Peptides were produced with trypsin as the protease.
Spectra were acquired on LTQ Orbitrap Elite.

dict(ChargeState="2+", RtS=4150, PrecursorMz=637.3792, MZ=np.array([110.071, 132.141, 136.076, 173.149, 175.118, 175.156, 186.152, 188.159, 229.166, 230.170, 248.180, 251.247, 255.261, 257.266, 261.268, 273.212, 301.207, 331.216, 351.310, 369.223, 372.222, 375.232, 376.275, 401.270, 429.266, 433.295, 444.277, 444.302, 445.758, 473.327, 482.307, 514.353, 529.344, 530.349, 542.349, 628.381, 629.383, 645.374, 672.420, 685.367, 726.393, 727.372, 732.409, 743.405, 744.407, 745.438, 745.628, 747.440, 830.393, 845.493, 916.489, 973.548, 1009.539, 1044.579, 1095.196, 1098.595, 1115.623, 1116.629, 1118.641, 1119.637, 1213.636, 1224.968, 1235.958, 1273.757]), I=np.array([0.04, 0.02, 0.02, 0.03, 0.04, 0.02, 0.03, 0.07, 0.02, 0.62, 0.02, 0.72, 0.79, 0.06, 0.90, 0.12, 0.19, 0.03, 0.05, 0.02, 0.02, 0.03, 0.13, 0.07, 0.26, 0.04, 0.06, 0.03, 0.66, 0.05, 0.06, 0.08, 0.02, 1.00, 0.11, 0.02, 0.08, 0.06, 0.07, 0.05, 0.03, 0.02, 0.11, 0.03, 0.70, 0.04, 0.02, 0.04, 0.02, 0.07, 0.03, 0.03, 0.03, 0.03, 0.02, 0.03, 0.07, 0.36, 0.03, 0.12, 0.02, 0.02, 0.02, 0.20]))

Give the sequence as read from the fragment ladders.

The precursor, m/z 637.3792 with charge state 2+, has neutral mass 1272.744 Da.

y series, C-terminal residue first, counted from water plus a proton (19.018):
y1 376.275: +357.257 = K(+229.16)
y2 433.295: +57.020 = G
y3 530.349: +97.054 = P
y4 645.374: +115.025 = D
y5 732.409: +87.035 = S
y6 845.493: +113.084 = L/I
y7 973.548: +128.055 = Q
Subtract the last y ion from the whole peptide (MH+): 300.20 = A with the terminal +229.16

Reading the b ions from the N-terminus, with a proton (1.007) as the start:
b1 301.207: +300.200 = A with the terminal +229.16
b2 429.266: +128.059 = Q
b3 542.349: +113.083 = L/I
b4 629.383: +87.034 = S
b5 744.407: +115.024 = D
Whole peptide (MH+, less water) minus the last b ion: 511.33 = a gap, left open

Peptide matched to the spectrum: [+229.1629]-AQLSDPGK[+229.1629], computed mass 1272.744 Da. The steps do not tell L from I, so the letters chosen there are not shown by the ladders.

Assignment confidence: 99%
Marked peaks: [(376.275, "y1"), (433.295, "y2"), (530.349, "y3"), (645.374, "y4"), (732.409, "y5"), (845.493, "y6"), (973.548, "y7"), (301.207, "b1"), (429.266, "b2"), (542.349, "b3"), (629.383, "b4"), (744.407, "b5"), (726.393, "b5-H2O"), (273.212, "a1"), (401.270, "a2"), (514.353, "a3"), (1273.757, "precursor"), (230.170, "cleaved tag")]